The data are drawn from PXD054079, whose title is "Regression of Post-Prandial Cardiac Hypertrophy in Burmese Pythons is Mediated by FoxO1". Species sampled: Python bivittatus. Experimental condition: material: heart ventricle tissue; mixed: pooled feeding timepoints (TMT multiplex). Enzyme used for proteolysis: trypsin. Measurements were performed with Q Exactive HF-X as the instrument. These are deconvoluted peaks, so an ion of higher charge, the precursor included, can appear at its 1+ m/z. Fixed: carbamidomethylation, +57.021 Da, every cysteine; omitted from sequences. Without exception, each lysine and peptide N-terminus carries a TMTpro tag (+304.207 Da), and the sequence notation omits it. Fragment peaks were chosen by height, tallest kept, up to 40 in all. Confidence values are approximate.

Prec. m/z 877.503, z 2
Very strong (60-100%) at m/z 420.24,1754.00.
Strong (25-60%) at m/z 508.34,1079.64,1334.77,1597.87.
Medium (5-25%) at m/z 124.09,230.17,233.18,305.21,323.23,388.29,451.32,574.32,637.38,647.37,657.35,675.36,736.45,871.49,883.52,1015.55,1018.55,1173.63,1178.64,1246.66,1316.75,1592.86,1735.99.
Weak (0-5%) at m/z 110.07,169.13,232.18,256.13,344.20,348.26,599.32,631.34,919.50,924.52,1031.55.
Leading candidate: DPGTPVFVEGK [firm, 99%]
Mods: only the fixed ones | Elemental formula: C68[13C]14H130N14[15N]4O23 | Theoretical neutral mass: 1752.9907 Da | Share of listed intensity explained: 73% | Cleavages seen: 8 of 10 | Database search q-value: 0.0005
Ion assignments:
  420.24 b1
  1754.00 precursor
  1334.77 y10
  1079.64 y7
  508.34 y2
  637.38 y3
  451.32 y1
  675.36 b4
  883.52 y5
  305.21 cleaved tag
  736.45 y4
  871.49 b6
  657.35 b4-H2O
  647.37 a4
  1018.55 b7
  574.32 b3
  1246.66 b9
  1316.75 y10-H2O
  344.20 internal PVF
  599.32 internal PGTPVF
  256.13 internal PGT